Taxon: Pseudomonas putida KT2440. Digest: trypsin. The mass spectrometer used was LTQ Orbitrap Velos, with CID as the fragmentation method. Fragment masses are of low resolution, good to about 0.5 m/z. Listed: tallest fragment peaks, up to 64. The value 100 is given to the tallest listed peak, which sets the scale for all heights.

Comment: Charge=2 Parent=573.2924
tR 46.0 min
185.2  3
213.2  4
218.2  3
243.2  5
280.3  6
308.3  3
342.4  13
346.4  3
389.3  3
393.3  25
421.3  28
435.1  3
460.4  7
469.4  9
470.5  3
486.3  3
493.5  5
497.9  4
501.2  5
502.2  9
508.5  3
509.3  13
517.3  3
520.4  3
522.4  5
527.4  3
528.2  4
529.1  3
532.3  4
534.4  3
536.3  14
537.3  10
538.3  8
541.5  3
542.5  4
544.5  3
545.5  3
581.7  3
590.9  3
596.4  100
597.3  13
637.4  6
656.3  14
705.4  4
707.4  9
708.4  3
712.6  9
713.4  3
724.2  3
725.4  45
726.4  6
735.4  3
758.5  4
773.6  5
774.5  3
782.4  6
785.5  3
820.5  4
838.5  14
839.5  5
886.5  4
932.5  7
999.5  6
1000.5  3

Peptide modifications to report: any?
Yes. On the peptide: cyclisation to pyroglutamate on the N-terminus.

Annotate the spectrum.
218.2 [y2] | 346.4 [y3] | 509.3 [y4] | 596.4 [y5] | 725.4 [y6] | 838.5 [y7] | 469.4 [y8++] | 308.3 [b3] | 421.3 [b4] | 637.4 [b6] | 999.5 [b9] | 707.4 [y6-H2O] | 820.5 [y7-H2O] | 532.3 [b5-H2O] | 782.4 [b7-H2O] | 280.3 [a3] | 393.3 [a4] | 597.3 [y5 M+1] | 726.4 [y6 M+1] | 839.5 [y7 M+1] | 1000.5 [b9 M+1]

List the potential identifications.
[Gln->pyro-Glu]-QPVLESYQAK
Certainty: confident, 99%

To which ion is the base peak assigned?
m/z: 596.4 | Ion: y5 | Description: the last 5 residues (SYQAK), charge 1+